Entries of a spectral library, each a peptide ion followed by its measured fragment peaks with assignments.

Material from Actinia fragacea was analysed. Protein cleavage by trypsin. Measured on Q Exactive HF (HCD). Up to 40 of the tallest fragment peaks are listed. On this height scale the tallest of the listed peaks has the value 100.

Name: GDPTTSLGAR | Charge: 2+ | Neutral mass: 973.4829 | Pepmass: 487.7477
110.071   19, 112.050   12, 120.080   42, 127.050   26, 127.086   19,
129.102   63, 130.086   26, 136.075   20, 145.060   17 a2, 147.112   46,
155.081   38, 159.076   12, 171.112   45, 173.055   13 b2, 175.118   34 y1,
181.097   16, 199.107   38, 200.139   53, 204.134   12, 215.138   12,
228.133   82, 242.149   19 internal LGA, 260.196   91, 272.170   19, 282.143   13,
303.176   23 y3, 341.216   26, 383.712   23, 401.722   67 y8 2+, 416.260   16 y4,
443.734   15, 470.297   14, 503.291   45 y5, 604.338   100 y6, 630.281   21,
701.317   21, 705.385   89 y7, 715.369   35, 789.404   13, 802.438   37 y8
END
Certainty: 99%

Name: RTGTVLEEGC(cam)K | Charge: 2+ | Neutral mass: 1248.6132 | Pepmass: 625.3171
101.071   33, 102.055   26 E immonium, 110.072   25, 120.081   31, 129.103   100 y1-H2O,
130.086   40 y1-NH3, 133.043   59 C(cam) immonium, 147.113   64 y1, 150.823   16, 211.035   31,
211.048   37, 221.129   26, 241.082   17, 249.123   22, 291.825   16,
303.787   19, 307.144   28 y2, 364.165   72 y3, 367.163   18, 493.207   30 y4,
515.295   21 b5, 535.263   18, 535.762   30, 600.383   23 a6, 603.294   18,
608.302   18, 616.304   26 precursor-H2O 2+, 616.801   57 precursor-NH3 2+, 622.249   22 y5, 628.376   31 b6,
745.365   21, 757.417   49 b7, 816.404   22, 858.465   30 a8, 886.461   59 b8,
943.482   48 b9, 1001.487   22, 1063.145   16, 1075.514   29 y10-H2O, 1103.515   37 b10
END
Certainty: 99%

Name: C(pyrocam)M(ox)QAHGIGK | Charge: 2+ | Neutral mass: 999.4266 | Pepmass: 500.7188
101.071   19 Q immonium, 110.071   67 H immonium, 115.086   26, 120.081   14, 129.102   100 y1-H2O,
130.086   31 y1-NH3, 136.075   19, 147.112   45 y1, 175.118   24, 181.096   20,
186.123   22 y2-H2O, 187.107   16 y2-NH3, 189.086   14, 199.053   26, 199.107   20,
204.133   61 y2, 209.091   19, 212.102   12, 226.118   20, 227.047   16 b2-CH4SO,
244.164   11, 291.045   23 b2, 308.072   12, 355.105   15 b3-CH4SO, 374.238   45 y4,
386.213   11, 419.103   24 b3, 451.211   19, 460.206   20, 464.233   12,
468.719   74 precursor-CH4SO 2+, 511.296   37 y5, 582.333   23 y6, 620.221   16 b6-CH4SO, 627.196   12 b5,
676.286   24, 684.220   21 b6, 752.897   16, 797.300   14 b7, 804.362   12
END
Certainty: 90%

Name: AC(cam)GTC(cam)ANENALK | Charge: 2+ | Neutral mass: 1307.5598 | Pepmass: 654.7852
110.072   15, 115.087   27, 129.103   67 y1-H2O, 130.086   18 y1-NH3, 133.043   16 C(cam) immonium,
136.076   10, 141.066   12, 147.077   14, 147.113   37 y1, 175.119   17,
198.088   26, 204.080   41 a2, 215.049   46, 218.059   9 internal C(cam)G, 232.075   65 b2,
244.093   9 internal NE, 260.197   18 y2, 289.096   15 b3, 298.097   13, 301.097   10 internal C(cam)GT-H2O,
319.107   14 internal C(cam)GT, 327.167   10, 331.234   13 y3, 372.133   11 b4-H2O, 411.181   10,
445.277   23 y4, 480.219   10, 523.248   10, 530.247   13 y10-H2O 2+, 574.316   15 y5,
610.262   12 y11-H2O 2+, 688.362   32 y6, 759.399   42 y7, 887.464   13, 919.429   54 y8,
1016.506   16, 1020.475   24 y9, 1059.485   17 y10-H2O, 1077.498   100 y10, 1179.568   17
END
Certainty: 99%

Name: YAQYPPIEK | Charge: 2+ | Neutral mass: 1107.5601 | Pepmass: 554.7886
101.071   40 Q immonium, 102.056   20 E immonium, 104.053   16, 110.072   57, 120.081   23,
129.103   55 y1-H2O, 130.087   22 y1-NH3, 133.043   16, 136.076   100 Y immonium, 147.077   12,
147.113   33 y1, 159.113   26, 173.129   13, 175.119   28, 187.072   18,
187.108   18, 187.144   48, 199.181   9, 200.103   12 internal AQ, 201.124   13,
207.113   48 a2, 215.139   12, 218.150   10, 235.108   25 b2, 247.108   10,
258.145   11 y2-H2O, 264.135   10, 267.108   10, 276.065   9, 363.166   18 b3,
455.250   11, 486.292   18 y4, 515.277   15, 522.748   43, 567.322   9,
583.345   96 y5, 746.407   23 y6, 793.422   9, 857.439   12 y7-NH3, 888.478   12
END
Certainty: 99%